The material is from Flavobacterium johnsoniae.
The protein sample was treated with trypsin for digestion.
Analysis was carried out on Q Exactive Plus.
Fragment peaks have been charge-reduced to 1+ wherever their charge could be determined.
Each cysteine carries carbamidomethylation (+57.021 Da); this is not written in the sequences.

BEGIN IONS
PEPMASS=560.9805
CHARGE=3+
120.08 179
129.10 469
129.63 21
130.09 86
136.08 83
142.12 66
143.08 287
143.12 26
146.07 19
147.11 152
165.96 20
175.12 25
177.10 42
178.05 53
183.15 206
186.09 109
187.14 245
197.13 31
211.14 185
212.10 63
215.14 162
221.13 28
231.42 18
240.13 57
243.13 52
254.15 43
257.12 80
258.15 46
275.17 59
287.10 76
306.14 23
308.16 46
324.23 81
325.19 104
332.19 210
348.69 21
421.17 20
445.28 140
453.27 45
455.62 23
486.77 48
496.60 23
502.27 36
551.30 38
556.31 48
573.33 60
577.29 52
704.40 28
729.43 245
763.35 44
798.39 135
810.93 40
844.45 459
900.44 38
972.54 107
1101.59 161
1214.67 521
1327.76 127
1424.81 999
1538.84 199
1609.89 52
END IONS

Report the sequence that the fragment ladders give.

Precursor m/z 560.9805, charge 3+, neutral mass 1679.920 Da.

Take water plus a proton (19.018) as the start and read the y series from the C-terminus:
y1 147.11: +128.09 = K
y2 275.17: +128.06 = Q
y3 332.19: +57.02 = G
y4 445.28: +113.09 = L/I
y5 573.33: +128.05 = Q
y? 729.43: +156.10 = a gap that could be R, or G + V
y? 844.45: +115.02 = possibly D
y? 972.54: +128.09 = K
y? 1101.59: +129.05 = E
y? 1214.67: +113.08 = L/I
y? 1327.76: +113.09 = L/I
y? 1424.81: +97.05 = P
y? 1538.84: +114.03 = N
y? 1609.89: +71.05 = A
MH+ minus the last y ion: 71.04 = A

The b ladder begins at 1.007 (a proton) and is read from the N-terminus:
b2 143.08: +142.07 = possibly A + A
b3 257.12: +114.04 = N

These steps get as far as AANPLLEK[115.02][156.10]QLGQK, leaving the gaps open. Each L may be isoleucine.

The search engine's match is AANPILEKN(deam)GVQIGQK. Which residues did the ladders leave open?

- N(deam): calculated 115.027, observed 115.02
- GV: calculated 156.090, observed 156.10
Peptide mass: 1679.921 Da (calculated).

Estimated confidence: high, 99%
Ion assignments:
- y1-H2O, 129.10
- y1-NH3, 130.09
- b2, 143.08
- y1, 147.11
- int(PI-CO), 183.15
- int(AN), 186.09
- int(PI), 211.14
- int(NP), 212.10
- int(LE-CO), 215.14
- int(LE), 243.13
- b3, 257.12
- y2-NH3, 258.15
- y2, 275.17
- int(PIL), 324.23
- int(NPI), 325.19
- y3, 332.19
- y4, 445.28
- int(PILE), 453.27
- y9^2+, 486.77
- y10^2+, 551.30
- y5-NH3, 556.31
- y5, 573.33
- y13-NH3^2+, 704.40
- y7, 729.43
- y8, 844.45
- y9, 972.54
- y10, 1101.59
- y11, 1214.67
- y12, 1327.76
- y13, 1424.81
- y14, 1538.84
- y15, 1609.89